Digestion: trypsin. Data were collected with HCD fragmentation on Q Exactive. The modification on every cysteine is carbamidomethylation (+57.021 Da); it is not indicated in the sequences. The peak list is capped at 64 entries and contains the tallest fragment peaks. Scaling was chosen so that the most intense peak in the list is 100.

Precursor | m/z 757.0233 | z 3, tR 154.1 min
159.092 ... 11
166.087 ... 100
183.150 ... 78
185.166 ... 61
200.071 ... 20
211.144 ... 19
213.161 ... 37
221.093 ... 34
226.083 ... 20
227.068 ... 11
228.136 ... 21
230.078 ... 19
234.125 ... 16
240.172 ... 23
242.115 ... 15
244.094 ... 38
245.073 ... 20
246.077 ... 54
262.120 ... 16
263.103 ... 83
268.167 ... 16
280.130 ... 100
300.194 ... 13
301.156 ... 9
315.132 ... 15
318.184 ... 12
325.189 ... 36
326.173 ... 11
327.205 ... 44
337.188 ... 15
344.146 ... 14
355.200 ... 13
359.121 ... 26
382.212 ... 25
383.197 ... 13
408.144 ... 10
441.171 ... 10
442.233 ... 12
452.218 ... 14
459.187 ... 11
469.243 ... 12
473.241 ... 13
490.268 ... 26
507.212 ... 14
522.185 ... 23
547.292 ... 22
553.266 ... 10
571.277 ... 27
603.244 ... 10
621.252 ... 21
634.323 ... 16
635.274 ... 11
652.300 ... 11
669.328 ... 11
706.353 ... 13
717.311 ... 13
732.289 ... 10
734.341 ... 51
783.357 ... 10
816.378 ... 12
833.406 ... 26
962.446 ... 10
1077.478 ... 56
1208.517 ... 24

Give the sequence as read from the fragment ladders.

Neutral mass 2268.048 Da (precursor m/z 757.0233, 3+).

y ladder, read from the C-terminal end, beginning with water plus a proton (19.018):
y1 166.087: +147.069 = F
y2 280.130: +114.043 = N
y4 490.268: +210.138 = a gap that may be L/I + P (this step gives no order)
y5 547.292: +57.024 = G
y6 634.323: +87.031 = S
Last y ion to MH+: 1634.73 = an open gap

b ions read from the N-terminal end; the starting point is a proton (1.007):
b2 213.161: +212.154 = a gap that may be L/I + V (this step gives no order)
b3 327.205: +114.044 = N
b4 442.233: +115.028 = D
b5 571.277: +129.044 = E
b6 734.341: +163.064 = Y
b7 833.406: +99.065 = V
b8 962.446: +129.040 = E
b9 1077.478: +115.032 = D
b10 1208.517: +131.039 = M

From b 1208.517, y 634.323 and the neutral mass: 427.22 = an open gap

Reading, N- to C-terminus: (212.154 Da)NDEYVEDM(427.22 Da)SG(210.138 Da)NF (unresolved stretches are given as masses).

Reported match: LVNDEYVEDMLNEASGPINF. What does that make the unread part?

- LV: calculated 212.152, observed 212.154
- LNEA: calculated 427.207, observed 427.22
- PI: calculated 210.137, observed 210.138
Calculated mass 2268.026 Da; observed 2268.048 Da.

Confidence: 99%
Peak identities: 166.087 is y1, 280.130 is y2, 490.268 is y4, 547.292 is y5, 634.323 is y6, 213.161 is b2, 327.205 is b3, 442.233 is b4, 571.277 is b5, 734.341 is b6, 833.406 is b7, 962.446 is b8, 1077.478 is b9, 1208.517 is b10, 262.120 is y2-H2O, 263.103 is y2-NH3, 473.241 is y4-NH3, 553.266 is b5-H2O, 717.311 is b6-NH3, 816.378 is b7-NH3, 185.166 is a2, 183.150 is int PI-CO, 211.144 is int PI, 226.083 is int NE-H2O, 228.136 is int LN, 230.078 is int ND, 242.115 is int SGP, 244.094 is int NE, 268.167 is int GPI, 315.132 is int NEA, 325.189 is int PIN, 344.146 is int VED, 355.200 is int SGPI, 359.121 is int NDE, 382.212 is int GPIN, 408.144 is int DEY, 507.212 is int DEYV, 522.185 is int NDEY